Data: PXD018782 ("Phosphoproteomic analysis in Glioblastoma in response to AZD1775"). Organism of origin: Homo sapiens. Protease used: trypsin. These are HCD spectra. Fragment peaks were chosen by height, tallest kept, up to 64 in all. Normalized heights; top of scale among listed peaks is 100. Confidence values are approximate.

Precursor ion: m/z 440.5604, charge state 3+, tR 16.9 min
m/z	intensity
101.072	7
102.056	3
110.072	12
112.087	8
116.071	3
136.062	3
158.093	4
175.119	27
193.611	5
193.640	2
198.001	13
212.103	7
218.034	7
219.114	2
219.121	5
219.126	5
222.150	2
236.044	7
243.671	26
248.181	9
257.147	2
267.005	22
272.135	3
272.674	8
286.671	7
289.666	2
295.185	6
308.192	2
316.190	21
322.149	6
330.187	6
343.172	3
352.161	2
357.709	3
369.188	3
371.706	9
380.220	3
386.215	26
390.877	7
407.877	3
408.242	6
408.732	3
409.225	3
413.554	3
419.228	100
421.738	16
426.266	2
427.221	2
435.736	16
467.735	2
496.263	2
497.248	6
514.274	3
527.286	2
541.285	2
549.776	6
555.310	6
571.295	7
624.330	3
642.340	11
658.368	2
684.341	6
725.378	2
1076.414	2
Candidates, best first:
- [+229.1629]-RGESM[+15.9949]QPNR: 99%
Modifications: a TMT 6/10/11-plex tag on the N-terminus and oxidation on M5 | Calculated monoisotopic mass: 1318.6615 Da | Cleavages seen: 7 of 8 | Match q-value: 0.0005 | Protein: Eukaryotic translation initiation factor 3 subunit G (EIF3G, O75821) | Residues: 225-233 | Order not shown by the fragments: P7-N8
Fragment matches:
175.12: y1
386.22: y3
193.61: y3^2
514.27: y4
193.64: b1^2
222.15: b2^2
286.67: b3^2
330.19: b4^2
467.74: b6^2
158.09: y1-NH3
272.14: y2-NH3
369.19: y3-NH3
496.26: y4-H2O
497.25: y4-NH3
684.34: y6-CH4SO
426.27: b2-NH3
555.31: b3-NH3
642.34: b4-NH3
419.23: precursor-CH4SO^3
101.07: Imm-Q
102.06: Imm-E
112.09: Imm-R-NH3